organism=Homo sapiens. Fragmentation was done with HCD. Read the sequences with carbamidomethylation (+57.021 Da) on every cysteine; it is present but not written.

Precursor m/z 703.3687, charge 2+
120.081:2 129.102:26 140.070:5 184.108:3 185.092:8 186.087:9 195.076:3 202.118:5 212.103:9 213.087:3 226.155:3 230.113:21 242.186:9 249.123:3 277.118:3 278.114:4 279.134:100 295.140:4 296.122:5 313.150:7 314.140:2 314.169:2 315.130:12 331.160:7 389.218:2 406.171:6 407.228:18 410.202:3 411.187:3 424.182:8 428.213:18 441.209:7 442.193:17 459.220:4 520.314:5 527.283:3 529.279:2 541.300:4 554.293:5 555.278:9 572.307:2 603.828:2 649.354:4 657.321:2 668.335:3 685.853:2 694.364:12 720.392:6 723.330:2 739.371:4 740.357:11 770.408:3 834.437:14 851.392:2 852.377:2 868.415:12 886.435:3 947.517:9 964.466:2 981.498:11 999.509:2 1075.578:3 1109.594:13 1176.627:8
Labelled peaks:
- 186.087: int(NA)
- 202.118: a2
- 212.103: b2-H2O
- 213.087: b2-NH3
- 226.155: int(KP)
- 230.113: b2
- 242.186: int(LK)
- 279.134: y2
- 313.150: b3-H2O
- 314.169: int(AEL)
- 315.130: int(NAE)
- 331.160: b3
- 389.218: y3-H2O
- 407.228: y3
- 428.213: int(INAE)
- 441.209: b4-H2O
- 442.193: b4-NH3
- 459.220: b4
- 520.314: y4
- 554.293: b5-H2O
- 555.278: b5-NH3
- 572.307: b5
- 603.828: b11-H2O(2+)
- 649.354: y5
- 668.335: b6-H2O
- 694.364: p-H2O(2+)
- 720.392: y6
- 739.371: b7-H2O
- 740.357: b7-NH3
- 834.437: y7
- 868.415: b8-H2O
- 886.435: b8
- 947.517: y8
- 981.498: b9-H2O
- 999.509: b9
- 1075.578: y9
- 1109.594: b10-H2O
- 1176.627: y10
Candidate: QTTQINAELKPY
Reliability: very strong
PTMs: none
Precursor mass error: -1.5 ppm
Intensity explained: 78%
Bonds covered: 9 of 11
Species: Homo sapiens
Neutral mass: 1404.723 Da
Residues whose order the peaks leave open: Q1-T2, P11-Y12